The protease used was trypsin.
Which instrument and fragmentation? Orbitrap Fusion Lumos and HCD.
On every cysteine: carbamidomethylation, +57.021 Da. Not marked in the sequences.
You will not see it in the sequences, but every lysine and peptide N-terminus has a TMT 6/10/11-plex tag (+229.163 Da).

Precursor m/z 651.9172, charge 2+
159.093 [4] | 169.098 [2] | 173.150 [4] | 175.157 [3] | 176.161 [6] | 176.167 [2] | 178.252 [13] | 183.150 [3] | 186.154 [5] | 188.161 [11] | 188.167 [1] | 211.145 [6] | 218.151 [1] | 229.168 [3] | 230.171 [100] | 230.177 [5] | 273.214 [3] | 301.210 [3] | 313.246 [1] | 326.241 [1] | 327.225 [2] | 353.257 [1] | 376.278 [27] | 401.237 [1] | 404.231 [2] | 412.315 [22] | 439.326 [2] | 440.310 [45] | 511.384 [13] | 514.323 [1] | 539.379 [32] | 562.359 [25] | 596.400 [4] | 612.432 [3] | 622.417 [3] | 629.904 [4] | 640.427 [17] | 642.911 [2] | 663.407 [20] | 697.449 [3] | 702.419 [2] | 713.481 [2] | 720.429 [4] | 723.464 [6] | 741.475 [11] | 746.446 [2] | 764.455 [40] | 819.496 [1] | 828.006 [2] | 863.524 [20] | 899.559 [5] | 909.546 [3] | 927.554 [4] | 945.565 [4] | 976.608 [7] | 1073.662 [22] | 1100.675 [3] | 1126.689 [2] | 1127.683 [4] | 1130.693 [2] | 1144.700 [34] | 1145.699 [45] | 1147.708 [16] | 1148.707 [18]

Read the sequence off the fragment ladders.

Since the precursor at m/z 651.9172 has charge 2+, its neutral mass is 1301.820 Da.

y ladder, starting at 19.018 for water plus a proton, read from the C-terminus:
y1 376.278: +357.260 = K(+229.16)
y2 562.359: +186.081 = W
y3 663.407: +101.048 = T
y4 764.455: +101.048 = T
y5 863.524: +99.069 = V
y6 976.608: +113.084 = L/I
What is left from the last y ion to MH+: 326.22 = P with the terminal +229.16

b-ion series, N-terminus onward, starting at 1.007 (a proton):
b1 327.225: +326.218 = P with the terminal +229.16
b2 440.310: +113.085 = L/I
b3 539.379: +99.069 = V
b4 640.427: +101.048 = T
b5 741.475: +101.048 = T
b6 927.554: +186.079 = W
Remaining mass between the last b ion and MH+ - H2O: 357.26 = K(+229.16)

The matched peptide is PLVTTWK, calculated mass 1301.811 Da. These steps cannot tell L from I.

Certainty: firm, 99%
Peaks accounted for: 376.28 = y1, 562.36 = y2, 663.41 = y3, 764.46 = y4, 863.52 = y5, 976.61 = y6, 327.23 = b1, 440.31 = b2, 539.38 = b3, 640.43 = b4, 741.48 = b5, 927.55 = b6, 746.45 = y4-H2O, 622.42 = b4-H2O, 723.46 = b5-H2O, 909.55 = b6-H2O, 412.32 = a2, 511.38 = a3, 612.43 = a4, 713.48 = a5, 899.56 = a6, 642.91 = precursor-H2O^2, 159.09 = Imm-W, 230.17 = whole tag